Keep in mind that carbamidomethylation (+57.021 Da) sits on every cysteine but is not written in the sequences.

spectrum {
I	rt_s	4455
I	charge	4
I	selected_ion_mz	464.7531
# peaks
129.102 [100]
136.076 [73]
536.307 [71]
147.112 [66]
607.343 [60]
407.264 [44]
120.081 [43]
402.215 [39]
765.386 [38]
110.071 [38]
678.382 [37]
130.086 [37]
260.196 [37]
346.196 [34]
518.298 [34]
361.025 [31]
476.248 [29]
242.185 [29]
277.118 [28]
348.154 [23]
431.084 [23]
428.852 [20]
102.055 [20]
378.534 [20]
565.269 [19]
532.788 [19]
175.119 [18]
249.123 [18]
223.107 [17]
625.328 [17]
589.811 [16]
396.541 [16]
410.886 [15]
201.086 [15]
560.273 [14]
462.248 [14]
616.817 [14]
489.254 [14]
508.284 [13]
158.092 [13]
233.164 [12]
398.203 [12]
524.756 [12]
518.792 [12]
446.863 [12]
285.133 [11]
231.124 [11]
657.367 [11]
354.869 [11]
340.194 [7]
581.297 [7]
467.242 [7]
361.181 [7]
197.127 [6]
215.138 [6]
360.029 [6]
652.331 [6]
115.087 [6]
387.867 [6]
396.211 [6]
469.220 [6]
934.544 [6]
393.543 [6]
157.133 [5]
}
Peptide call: LKHEGKEELNAAQ(+0.98)FLK
Conf.: 99%
Modifications: deamidation on Q13; Calculated monoisotopic mass: 1854.9840 Da; Precursor mass error: -0.4 ppm; Share of listed intensity explained: 58%; Bond coverage: 10 of 15; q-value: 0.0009; Observed mass: 1854.983 Da
Assigned peaks: imm(E) at 102.055 | imm(H) at 110.071 | imm(F) at 120.081 | y1-H2O at 129.102 | y1-NH3 at 130.086 | y1 at 147.112 | AQ(+0.98) internal at 201.086 | b2 at 242.185 | Q(+0.98)F-CO internal at 249.123 | y2 at 260.196 | Q(+0.98)F internal at 277.118 | AQ(+0.98)F internal at 348.154 | b10+++ at 393.543 | y3 at 407.264 | b8-H2O++ at 467.242 | b8++ at 476.248 | b4 at 508.284 | y4-H2O at 518.298 | b9++ at 532.788 | y4 at 536.307 | b10-NH3++ at 581.297 | b10++ at 589.811 | y5 at 607.343 | b11-NH3++ at 616.817 | b11++ at 625.328 | b12-NH3++ at 652.331 | y6 at 678.382

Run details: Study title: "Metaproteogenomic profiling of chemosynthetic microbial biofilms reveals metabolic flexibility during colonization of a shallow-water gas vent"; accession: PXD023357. Sample conditions: organism: microbial mat metagenome (Epsilon- and Gammaproteobacteria); material: filamentous microbial biofilm; setting: shallow-water marine gas vent, about 3 m depth; extract: total protein, Laemmli buffer and urea, in-gel trypsin digest; method: label-free nanoLC-MS/MS, C18, Q Exactive HF, data-dependent acquisition. Digested with trypsin.